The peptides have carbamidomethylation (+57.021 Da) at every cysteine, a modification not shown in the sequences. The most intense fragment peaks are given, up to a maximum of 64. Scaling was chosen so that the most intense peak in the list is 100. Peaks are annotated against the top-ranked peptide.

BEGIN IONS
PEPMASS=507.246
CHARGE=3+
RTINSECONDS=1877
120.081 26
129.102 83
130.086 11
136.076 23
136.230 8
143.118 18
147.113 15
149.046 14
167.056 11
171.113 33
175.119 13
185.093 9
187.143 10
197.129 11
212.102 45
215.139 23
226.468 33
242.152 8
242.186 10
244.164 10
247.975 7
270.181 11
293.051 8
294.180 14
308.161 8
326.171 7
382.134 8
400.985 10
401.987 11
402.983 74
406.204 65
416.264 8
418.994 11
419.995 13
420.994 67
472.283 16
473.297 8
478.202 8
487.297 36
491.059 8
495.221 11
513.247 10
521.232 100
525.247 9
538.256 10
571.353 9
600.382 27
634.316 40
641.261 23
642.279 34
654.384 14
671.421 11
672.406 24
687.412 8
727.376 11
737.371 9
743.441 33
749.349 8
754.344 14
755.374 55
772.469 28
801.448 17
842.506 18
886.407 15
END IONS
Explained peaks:
Imm-F: 120.081
y(1): 175.119
int(HDE): 382.134
y(4): 406.204
int(IHDE): 495.221
b(4): 513.247
y(5): 521.232
y(6): 634.316
a(6): 727.376
b(6)-H2O: 737.371
b(6): 755.374
b(7): 886.407
Candidate peptides:
* FIHDELMLDGSSR, 99%
Modifications: none; Calculated monoisotopic mass: 1518.7137 Da; Matched intensity: 27%; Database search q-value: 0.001; Order not fixed by the main ion series: F1-D4, E5-L6, G10-S12

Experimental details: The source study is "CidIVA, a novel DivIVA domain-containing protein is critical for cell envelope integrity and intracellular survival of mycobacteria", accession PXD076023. Sample details: organism: Mycobacterium smegmatis; material: cell lysate immunoprecipitate; treatment: anti-FLAG pull-down; time: 12 h growth. Proteins were digested with trypsin. Spectra were acquired by HCD fragmentation; the instrument was orbitrap.